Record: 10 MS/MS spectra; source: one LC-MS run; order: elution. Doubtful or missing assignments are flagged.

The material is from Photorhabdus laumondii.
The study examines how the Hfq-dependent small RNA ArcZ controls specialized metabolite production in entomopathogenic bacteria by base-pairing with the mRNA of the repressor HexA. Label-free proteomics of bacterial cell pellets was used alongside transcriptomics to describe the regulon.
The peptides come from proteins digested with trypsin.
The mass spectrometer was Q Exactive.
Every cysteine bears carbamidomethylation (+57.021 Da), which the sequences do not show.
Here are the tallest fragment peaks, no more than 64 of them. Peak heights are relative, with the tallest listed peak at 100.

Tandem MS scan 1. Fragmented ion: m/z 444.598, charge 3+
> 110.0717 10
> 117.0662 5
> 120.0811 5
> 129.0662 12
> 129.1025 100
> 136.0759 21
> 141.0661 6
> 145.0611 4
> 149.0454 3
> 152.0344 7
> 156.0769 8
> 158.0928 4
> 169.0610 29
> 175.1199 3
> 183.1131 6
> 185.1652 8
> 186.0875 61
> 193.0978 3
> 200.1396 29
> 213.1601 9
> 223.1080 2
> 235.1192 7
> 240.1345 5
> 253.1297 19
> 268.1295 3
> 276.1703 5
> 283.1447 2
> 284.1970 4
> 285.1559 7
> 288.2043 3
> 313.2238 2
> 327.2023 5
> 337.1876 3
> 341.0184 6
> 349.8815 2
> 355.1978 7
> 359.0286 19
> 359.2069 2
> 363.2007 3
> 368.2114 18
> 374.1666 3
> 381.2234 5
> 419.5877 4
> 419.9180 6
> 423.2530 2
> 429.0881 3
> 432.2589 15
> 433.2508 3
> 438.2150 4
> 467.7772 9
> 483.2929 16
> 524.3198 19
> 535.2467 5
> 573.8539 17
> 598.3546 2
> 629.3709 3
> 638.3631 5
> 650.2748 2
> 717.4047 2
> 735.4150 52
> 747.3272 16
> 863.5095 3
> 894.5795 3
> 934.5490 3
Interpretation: QLINQLPHIQK
Reliability: tentative, 50%
Neutral mass: 1330.772 Da
Peaks accounted for:
129.1025: y1-H2O
432.2589: y7(2+)
110.0717: imm. H
863.5095: y7

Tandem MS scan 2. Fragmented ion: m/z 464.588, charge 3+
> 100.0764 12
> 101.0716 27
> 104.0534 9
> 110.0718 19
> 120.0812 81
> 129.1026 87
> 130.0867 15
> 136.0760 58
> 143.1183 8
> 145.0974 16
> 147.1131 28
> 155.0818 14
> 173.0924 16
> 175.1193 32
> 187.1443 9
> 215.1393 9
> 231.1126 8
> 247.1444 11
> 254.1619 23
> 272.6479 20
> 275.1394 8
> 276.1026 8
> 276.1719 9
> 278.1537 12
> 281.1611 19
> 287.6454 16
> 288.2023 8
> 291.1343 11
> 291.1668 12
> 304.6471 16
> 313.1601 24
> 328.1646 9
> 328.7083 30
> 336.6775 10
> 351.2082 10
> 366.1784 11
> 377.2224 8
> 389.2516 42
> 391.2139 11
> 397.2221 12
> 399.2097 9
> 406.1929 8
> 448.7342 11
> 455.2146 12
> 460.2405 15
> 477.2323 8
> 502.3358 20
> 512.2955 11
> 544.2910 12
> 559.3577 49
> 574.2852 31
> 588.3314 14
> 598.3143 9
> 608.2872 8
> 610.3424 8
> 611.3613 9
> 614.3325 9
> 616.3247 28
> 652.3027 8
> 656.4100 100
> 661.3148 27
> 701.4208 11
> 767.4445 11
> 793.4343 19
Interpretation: FKGQM(+15.99)QPGITLR
Reliability: good, 95%
Protein's organism: Photorhabdus laumondii
Neutral mass: 1390.742 Da
Peaks accounted for:
656.4100: y6
120.0812: imm. F
559.3577: y5
389.2516: y3
175.1193: y1
328.7083: y6(2+)
101.0716: imm. Q
502.3358: y4
304.6471: b5(2+)
544.2910: b5-CH4SO
767.4445: y7-NH3
276.1719: b2
614.3325: y11-NH3(2+)
104.0534: imm. M
608.2872: b5
288.2023: y2

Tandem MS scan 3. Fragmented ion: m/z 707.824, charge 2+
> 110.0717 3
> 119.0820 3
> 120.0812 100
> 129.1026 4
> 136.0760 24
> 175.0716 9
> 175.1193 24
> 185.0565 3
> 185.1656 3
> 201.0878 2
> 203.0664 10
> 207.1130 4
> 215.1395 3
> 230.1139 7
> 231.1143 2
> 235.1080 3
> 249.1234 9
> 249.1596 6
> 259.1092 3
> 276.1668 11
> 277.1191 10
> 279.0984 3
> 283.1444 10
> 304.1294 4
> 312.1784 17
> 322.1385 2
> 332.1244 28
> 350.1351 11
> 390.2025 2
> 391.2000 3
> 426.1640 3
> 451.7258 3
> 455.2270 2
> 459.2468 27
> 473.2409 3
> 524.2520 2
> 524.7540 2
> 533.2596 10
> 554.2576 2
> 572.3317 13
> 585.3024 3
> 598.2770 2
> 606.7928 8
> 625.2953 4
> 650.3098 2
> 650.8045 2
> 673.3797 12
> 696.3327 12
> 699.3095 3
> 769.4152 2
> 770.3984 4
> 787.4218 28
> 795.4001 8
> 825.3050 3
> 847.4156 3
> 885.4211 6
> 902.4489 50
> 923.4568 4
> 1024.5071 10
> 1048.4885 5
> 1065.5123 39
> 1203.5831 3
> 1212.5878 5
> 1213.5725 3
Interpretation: no confident match
Neutral mass: 1413.633 Da
A peptide near this m/z would explain some peaks: EFITQVAAYDTR [z=2] - y1 175.1193, y2 276.1668, b2 277.1191, b3 390.2025, y3 391.2000, y4 554.2576, y5 625.2953, y6 696.3327, y7 795.4001, y8 923.4568, y9 1024.5071

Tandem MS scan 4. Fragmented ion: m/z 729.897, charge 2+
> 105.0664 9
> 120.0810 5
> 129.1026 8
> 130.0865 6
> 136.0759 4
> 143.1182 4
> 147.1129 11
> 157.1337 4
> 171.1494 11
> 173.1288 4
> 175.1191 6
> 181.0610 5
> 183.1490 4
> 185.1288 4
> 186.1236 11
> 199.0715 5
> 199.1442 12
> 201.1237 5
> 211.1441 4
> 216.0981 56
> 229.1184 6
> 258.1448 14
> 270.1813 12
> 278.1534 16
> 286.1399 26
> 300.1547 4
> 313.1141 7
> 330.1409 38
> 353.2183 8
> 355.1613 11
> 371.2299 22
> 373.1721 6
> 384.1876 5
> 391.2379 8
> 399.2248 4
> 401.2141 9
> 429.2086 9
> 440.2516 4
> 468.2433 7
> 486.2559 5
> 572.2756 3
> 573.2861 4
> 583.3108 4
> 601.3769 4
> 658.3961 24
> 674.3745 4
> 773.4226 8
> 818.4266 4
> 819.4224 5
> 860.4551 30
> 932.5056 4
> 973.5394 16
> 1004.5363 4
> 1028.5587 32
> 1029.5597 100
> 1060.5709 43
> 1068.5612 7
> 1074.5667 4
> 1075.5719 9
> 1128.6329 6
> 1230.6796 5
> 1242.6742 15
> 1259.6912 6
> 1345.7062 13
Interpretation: unidentified
Neutral mass: 1457.779 Da

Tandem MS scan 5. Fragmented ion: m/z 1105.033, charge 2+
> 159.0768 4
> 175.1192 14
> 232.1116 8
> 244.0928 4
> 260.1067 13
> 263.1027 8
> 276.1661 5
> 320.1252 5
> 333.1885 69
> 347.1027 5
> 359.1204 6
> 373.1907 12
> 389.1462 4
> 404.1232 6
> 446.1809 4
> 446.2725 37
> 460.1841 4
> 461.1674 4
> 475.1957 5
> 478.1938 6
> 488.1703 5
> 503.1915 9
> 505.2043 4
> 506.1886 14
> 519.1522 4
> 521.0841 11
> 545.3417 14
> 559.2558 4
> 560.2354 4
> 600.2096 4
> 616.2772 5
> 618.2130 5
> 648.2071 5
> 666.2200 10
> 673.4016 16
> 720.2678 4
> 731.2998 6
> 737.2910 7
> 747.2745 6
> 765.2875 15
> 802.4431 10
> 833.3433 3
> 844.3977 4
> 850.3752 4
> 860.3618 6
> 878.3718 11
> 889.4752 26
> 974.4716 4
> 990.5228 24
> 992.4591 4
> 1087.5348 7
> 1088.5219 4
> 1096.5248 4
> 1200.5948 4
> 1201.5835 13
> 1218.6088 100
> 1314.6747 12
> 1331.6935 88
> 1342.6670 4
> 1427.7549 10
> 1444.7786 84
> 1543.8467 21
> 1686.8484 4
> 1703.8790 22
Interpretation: unknown
Neutral mass: 2208.051 Da

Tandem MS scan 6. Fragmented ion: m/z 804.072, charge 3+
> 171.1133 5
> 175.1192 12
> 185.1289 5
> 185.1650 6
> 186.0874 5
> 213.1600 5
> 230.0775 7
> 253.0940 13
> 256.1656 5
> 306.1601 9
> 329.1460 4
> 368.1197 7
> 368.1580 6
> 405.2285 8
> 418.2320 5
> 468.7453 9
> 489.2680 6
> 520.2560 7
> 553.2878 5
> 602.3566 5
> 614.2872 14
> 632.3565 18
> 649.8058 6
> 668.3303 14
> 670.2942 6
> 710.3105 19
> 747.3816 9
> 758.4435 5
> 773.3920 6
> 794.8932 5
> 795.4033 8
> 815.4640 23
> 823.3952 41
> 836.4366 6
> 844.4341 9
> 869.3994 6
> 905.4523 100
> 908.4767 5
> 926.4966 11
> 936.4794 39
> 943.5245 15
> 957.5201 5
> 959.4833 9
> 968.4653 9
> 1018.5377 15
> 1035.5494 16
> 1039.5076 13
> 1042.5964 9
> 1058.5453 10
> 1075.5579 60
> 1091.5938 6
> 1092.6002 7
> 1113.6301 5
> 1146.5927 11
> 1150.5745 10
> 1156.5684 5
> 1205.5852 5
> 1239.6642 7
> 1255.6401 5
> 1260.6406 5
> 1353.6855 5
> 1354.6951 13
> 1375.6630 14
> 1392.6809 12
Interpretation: no confident match
Neutral mass: 2409.194 Da

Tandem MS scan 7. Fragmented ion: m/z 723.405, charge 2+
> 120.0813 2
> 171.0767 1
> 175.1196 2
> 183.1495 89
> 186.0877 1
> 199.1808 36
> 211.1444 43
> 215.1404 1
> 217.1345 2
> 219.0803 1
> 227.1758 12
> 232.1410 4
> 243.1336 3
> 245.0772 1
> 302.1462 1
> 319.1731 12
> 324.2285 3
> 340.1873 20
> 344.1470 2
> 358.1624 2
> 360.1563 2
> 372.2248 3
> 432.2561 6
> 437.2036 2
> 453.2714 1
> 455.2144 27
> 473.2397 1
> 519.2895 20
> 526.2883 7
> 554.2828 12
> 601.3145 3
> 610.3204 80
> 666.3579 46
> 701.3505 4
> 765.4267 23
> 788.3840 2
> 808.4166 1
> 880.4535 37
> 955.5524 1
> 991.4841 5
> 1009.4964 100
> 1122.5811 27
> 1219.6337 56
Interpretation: no confident match
Neutral mass: 1444.795 Da

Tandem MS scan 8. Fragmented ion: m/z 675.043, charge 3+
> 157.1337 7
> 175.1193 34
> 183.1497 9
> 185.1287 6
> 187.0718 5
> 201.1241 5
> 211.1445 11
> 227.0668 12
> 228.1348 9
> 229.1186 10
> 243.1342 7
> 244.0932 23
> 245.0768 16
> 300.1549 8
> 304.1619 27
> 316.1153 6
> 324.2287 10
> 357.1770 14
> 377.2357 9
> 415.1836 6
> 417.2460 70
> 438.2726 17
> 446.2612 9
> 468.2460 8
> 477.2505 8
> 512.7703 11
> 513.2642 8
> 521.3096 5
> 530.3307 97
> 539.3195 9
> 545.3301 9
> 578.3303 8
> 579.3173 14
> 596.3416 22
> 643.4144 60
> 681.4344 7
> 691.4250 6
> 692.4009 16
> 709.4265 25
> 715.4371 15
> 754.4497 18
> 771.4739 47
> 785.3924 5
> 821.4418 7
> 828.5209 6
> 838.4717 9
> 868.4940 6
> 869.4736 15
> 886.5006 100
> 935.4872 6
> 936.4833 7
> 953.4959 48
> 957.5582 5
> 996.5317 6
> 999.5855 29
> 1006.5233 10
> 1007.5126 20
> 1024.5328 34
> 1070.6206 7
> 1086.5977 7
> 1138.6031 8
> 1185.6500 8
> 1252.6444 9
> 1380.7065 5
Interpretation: unidentified
Neutral mass: 2022.107 Da
A peptide near this m/z would explain some peaks: LNVDAPTLLEELAVVGEIK [z=3] - b2 228.1348, y4 446.2612, b5 513.2642, y5 545.3301, y7 715.4371, y8 828.5209, y9 957.5582, y10 1086.5977

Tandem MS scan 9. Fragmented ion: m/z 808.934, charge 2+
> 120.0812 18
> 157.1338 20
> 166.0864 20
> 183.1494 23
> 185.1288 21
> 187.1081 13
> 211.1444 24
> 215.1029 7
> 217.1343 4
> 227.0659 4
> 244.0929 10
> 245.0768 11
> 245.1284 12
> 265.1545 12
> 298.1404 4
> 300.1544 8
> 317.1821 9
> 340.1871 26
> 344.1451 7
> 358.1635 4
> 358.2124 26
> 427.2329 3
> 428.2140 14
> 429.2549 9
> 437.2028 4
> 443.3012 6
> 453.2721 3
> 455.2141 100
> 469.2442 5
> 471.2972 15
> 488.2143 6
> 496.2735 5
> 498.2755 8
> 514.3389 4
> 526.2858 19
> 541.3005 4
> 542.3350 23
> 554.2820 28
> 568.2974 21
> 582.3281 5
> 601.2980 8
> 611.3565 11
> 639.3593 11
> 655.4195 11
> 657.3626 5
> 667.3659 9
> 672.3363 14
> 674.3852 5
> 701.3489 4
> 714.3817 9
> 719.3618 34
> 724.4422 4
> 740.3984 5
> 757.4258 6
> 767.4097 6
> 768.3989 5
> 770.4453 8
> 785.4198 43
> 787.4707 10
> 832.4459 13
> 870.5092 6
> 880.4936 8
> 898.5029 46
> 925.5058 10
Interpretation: no reliable match
Neutral mass: 1615.853 Da

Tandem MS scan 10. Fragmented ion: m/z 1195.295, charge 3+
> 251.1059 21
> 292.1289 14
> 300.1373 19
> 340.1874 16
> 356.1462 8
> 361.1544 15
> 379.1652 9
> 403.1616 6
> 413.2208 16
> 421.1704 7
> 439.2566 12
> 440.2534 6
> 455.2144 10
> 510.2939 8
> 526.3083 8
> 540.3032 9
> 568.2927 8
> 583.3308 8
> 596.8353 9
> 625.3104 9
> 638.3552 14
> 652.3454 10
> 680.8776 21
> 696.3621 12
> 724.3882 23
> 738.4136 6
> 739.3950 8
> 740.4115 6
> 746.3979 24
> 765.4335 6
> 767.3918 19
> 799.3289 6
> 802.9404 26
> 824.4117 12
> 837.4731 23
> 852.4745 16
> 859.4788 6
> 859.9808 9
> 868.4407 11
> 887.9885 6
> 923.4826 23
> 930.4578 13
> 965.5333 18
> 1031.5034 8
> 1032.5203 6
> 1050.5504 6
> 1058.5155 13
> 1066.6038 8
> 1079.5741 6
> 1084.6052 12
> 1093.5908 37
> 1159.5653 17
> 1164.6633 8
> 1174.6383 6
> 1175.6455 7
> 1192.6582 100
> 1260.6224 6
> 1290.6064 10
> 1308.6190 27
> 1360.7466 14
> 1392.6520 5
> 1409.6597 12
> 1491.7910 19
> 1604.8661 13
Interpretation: unidentified
Neutral mass: 3582.863 Da